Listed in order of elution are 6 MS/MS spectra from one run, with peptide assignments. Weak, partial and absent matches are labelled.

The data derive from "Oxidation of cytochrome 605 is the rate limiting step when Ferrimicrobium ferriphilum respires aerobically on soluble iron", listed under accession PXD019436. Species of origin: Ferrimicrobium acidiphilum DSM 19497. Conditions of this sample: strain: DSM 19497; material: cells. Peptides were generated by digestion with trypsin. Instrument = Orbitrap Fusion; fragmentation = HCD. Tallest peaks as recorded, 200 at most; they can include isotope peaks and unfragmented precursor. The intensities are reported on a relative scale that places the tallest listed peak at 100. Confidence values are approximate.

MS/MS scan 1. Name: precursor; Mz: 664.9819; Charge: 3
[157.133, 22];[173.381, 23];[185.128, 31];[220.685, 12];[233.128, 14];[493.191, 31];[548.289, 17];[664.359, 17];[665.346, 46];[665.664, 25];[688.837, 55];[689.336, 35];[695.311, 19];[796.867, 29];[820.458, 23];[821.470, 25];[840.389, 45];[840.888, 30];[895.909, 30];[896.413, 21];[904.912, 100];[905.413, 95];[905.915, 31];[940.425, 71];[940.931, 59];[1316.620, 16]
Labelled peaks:
157.133 → a2
185.128 → b2
493.191 → y4
688.837 → y12^2
689.336 → y12^2 iso1
796.867 → y14^2
840.389 → y15^2
840.888 → y15^2 iso1
895.909 → y16-H2O^2
896.413 → y16-H2O^2 iso1
904.912 → y16^2
905.413 → y16^2 iso1
905.915 → y16^2 iso2
940.425 → y17^2
940.931 → y17^2 iso1
Possible sequences: {"LAESSEPRPVAPEHPDDF": "probable"}
Precursor error: +0.7 ppm | Matched intensity: 74% | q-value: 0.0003

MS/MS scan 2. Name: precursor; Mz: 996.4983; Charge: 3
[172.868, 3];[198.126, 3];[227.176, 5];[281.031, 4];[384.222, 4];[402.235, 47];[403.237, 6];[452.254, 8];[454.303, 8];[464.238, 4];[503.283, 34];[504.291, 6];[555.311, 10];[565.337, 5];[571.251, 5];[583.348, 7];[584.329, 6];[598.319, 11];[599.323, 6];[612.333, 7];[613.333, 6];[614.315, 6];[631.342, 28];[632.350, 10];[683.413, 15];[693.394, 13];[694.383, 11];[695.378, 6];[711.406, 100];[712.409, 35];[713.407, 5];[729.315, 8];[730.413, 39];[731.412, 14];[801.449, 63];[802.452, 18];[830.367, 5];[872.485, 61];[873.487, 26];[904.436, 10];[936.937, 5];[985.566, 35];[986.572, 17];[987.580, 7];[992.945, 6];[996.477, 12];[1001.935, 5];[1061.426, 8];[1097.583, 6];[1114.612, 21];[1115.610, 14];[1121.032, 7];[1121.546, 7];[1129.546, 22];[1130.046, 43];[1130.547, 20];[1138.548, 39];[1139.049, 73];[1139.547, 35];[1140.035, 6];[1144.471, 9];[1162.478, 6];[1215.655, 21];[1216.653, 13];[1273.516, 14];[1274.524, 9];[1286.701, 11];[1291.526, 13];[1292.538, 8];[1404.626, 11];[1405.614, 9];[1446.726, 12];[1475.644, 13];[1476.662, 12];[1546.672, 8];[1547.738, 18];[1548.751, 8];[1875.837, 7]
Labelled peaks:
227.176 → b2
384.222 → y4-H2O
402.235 → y4
403.237 → y4 iso1
503.283 → y5
555.311 → b5
571.251 → int PSSNAN
612.333 → b6
613.333 → b6 iso1
614.315 → y6-NH3
631.342 → y6
632.350 → y6 iso1
683.413 → a7
693.394 → b7-H2O
694.383 → b7-NH3
711.406 → b7
712.409 → b7 iso1
713.407 → b7 iso2
730.413 → y7
731.412 → y7 iso1
801.449 → y8
802.452 → y8 iso1
872.485 → y9
873.487 → y9 iso1
985.566 → y10
986.572 → y10 iso1
987.580 → y10 iso2
1097.583 → y11-NH3
1114.612 → y11
1115.610 → y11 iso1
1129.546 → y23-H2O^2
1130.046 → y23-H2O^2 iso1
1130.547 → y23-H2O^2 iso2
1138.548 → y23^2
1139.049 → y23^2 iso1
1139.547 → y23^2 iso2
1215.655 → y12
1216.653 → y12 iso1
1286.701 → y13
1446.726 → y14
Possible sequences: {"LLEQAGVPSSNANSATC[Carbamidomethyl]ATELAAVQTPTGK at M+1": "confident"}
Matched intensity: 76% | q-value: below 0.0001

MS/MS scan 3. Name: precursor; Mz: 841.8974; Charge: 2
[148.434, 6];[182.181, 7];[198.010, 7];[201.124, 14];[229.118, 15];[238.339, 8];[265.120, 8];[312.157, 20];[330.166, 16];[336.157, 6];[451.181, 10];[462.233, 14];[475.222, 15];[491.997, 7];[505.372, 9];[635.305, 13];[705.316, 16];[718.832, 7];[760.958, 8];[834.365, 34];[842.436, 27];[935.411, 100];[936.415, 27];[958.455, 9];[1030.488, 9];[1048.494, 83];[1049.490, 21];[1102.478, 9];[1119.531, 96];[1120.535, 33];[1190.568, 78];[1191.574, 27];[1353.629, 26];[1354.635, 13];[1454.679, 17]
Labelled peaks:
201.124 → a2
229.118 → b2
265.120 → int TY
312.157 → b3-H2O
330.166 → b3
336.157 → int TYA
462.233 → y4
475.222 → b4-H2O
635.305 → b6
705.316 → y6
718.832 → y13-H2O^2
834.365 → y7
935.411 → y8
936.415 → y8 iso1
1030.488 → y9-H2O
1048.494 → y9
1049.490 → y9 iso1
1119.531 → y10
1120.535 → y10 iso1
1190.568 → y11
1191.574 → y11 iso1
1353.629 → y12
1354.635 → y12 iso1
1454.679 → y13
Possible sequences: {"DITYAALTENQ[Deamidated]SAER": "likely", "DITYAALTEN[Deamidated]QSAER": "unlikely"}

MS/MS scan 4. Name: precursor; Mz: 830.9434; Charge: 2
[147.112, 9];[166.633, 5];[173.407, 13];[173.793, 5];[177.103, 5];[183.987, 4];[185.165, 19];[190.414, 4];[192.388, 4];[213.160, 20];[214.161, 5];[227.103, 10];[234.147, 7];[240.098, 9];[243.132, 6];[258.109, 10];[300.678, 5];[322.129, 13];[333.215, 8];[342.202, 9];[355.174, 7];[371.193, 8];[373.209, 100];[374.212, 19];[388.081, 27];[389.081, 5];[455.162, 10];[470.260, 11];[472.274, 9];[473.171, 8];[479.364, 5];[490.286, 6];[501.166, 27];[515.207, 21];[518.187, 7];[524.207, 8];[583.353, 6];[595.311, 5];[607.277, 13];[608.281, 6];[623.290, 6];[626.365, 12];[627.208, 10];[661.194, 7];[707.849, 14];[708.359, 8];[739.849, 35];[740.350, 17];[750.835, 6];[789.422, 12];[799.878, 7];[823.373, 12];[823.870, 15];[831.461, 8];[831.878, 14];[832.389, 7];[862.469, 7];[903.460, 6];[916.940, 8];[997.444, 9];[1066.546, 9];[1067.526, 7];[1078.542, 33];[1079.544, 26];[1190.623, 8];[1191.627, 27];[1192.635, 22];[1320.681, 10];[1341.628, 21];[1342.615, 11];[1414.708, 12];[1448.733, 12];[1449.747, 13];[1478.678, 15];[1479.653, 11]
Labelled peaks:
147.112 → y1
185.165 → a2
213.160 → b2
214.161 → b2 iso1
342.202 → b3
371.193 → int LQ[Deamidated]Q
373.209 → y3
374.212 → y3 iso1
470.260 → b4
472.274 → y4
862.469 → y7
1078.542 → y9
1079.544 → y9 iso1
1191.627 → y10
1192.635 → y10 iso1
1448.733 → y12
1449.747 → y12 iso1
Possible sequences: {"VLQ[Deamidated]QLSEYNLVPEK": "probable", "VLQQ[Deamidated]LSEYNLVPEK": "unlikely"}
Precursor error: +0.2 ppm | Matched intensity: 37%

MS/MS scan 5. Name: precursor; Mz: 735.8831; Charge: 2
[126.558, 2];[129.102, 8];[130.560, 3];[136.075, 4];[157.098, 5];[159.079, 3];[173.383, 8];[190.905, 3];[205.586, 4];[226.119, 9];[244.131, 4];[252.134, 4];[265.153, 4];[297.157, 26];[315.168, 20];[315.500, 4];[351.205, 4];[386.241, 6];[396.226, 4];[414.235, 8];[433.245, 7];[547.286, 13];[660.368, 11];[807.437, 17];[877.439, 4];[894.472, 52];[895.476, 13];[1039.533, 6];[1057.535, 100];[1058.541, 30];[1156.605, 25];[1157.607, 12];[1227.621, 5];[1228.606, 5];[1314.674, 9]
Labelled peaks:
129.102 → a2
136.075 → imm(Y)
157.098 → b2
159.079 → int SA
226.119 → b3-H2O
244.131 → b3
297.157 → b4-H2O
315.168 → b4
386.241 → a5
396.226 → b5-H2O
414.235 → b5
433.245 → y4
547.286 → y5
660.368 → y6
807.437 → y7
877.439 → y8-NH3
894.472 → y8
895.476 → y8 iso1
1039.533 → y9-H2O
1057.535 → y9
1058.541 → y9 iso1
1156.605 → y10
1157.607 → y10 iso1
1314.674 → y12
Possible sequences: {"GVSAVYSFLNSQAK": "confident"}
Precursor error: +0.1 ppm | Matched intensity: 90% | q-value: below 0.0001

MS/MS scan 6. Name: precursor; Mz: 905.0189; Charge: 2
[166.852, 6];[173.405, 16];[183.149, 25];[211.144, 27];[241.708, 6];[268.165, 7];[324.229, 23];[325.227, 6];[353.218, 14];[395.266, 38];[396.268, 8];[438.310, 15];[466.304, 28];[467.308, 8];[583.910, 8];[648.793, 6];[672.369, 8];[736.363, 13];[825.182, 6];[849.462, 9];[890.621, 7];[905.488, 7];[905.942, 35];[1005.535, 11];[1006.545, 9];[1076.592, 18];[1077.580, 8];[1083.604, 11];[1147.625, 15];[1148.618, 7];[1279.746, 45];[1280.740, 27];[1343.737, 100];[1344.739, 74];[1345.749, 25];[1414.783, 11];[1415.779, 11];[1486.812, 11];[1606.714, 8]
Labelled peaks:
183.149 → a2
211.144 → b2
268.165 → int APV
324.229 → b3
353.218 → int IAAP
395.266 → b4
396.268 → b4 iso1
438.310 → a5
466.304 → b5
467.308 → b5 iso1
672.369 → y15^2
736.363 → y8
849.462 → y9
1005.535 → y11
1006.545 → y11 iso1
1076.592 → y12
1147.625 → y13
1279.746 → y15-CH4SO
1280.740 → y15-CH4SO iso1
1343.737 → y15
1344.739 → y15 iso1
1345.749 → y15 iso2
1414.783 → y16
1415.779 → y16 iso1
Possible sequences: {"PIIAAPVAAGVLGGSM[Oxidation]LGAK": "probable"}
Precursor error: +0.1 ppm | Matched intensity: 79% | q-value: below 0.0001